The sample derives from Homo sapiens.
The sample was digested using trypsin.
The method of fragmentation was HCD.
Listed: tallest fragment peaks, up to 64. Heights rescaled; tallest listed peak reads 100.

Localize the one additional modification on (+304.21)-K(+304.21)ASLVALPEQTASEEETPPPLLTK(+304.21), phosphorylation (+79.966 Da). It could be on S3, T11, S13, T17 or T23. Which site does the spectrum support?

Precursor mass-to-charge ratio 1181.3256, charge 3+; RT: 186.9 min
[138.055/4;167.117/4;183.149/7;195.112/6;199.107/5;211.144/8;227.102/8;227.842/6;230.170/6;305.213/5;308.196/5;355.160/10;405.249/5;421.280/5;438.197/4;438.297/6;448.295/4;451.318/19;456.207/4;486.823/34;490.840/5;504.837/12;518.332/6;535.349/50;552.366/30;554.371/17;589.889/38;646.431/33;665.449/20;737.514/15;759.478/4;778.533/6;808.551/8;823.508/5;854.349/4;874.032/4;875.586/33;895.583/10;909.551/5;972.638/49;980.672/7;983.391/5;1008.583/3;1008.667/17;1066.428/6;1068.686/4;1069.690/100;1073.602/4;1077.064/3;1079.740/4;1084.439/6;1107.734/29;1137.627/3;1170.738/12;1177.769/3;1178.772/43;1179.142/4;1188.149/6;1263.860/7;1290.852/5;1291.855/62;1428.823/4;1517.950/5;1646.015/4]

The evidence from b(11)++ at 874.032 and b(12)++ at 909.551 fits S13 and not T11. y(8) at 1170.738 and y(10) at 1428.823: consistent with S13, not with T17. It is S13, and not S3, that fits b(6)++ at 589.889, b(6) at 1178.772 and b(7) at 1291.855. The position is S13, as in (+304.21)-K(+304.21)ASLVALPEQTAS(+79.97)EEETPPPLLTK(+304.21).

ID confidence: 0.98
Assignments:
451.318  y(1)
552.366  y(2)
665.449  y(3)
778.533  y(4)
875.586  y(5)
438.297  y(5)++
972.638  y(6)
486.823  y(6)++
1069.690  y(7)
535.349  y(7)++
1170.738  y(8)
1428.823  y(10)
737.514  b(1)
808.551  b(2)
895.583  b(3)
448.295  b(3)++
1008.667  b(4)
504.837  b(4)++
1107.734  b(5)
554.371  b(5)++
1178.772  b(6)
589.889  b(6)++
1291.855  b(7)
646.431  b(7)++
1517.950  b(9)
759.478  b(9)++
1646.015  b(10)
823.508  b(10)++
874.032  b(11)++
909.551  b(12)++
1077.064  y(17)-H3PO4++
1008.583  b(14)-H3PO4++
1137.627  b(16)-H3PO4++
1188.149  b(17)-H3PO4++
980.672  a(4)
1079.740  a(5)
1263.860  a(7)
167.117  int(PP-CO)
183.149  int(LP-CO)
195.112  int(PP)
199.107  int(TP)
211.144  int(LP)
227.102  int(PE)
308.196  int(PPL)
355.160  int(PEQ)
405.249  int(PPPL)
421.280  int(PPLL)
456.207  int(PEQT)
518.332  int(PPPLL)
305.213  whole tag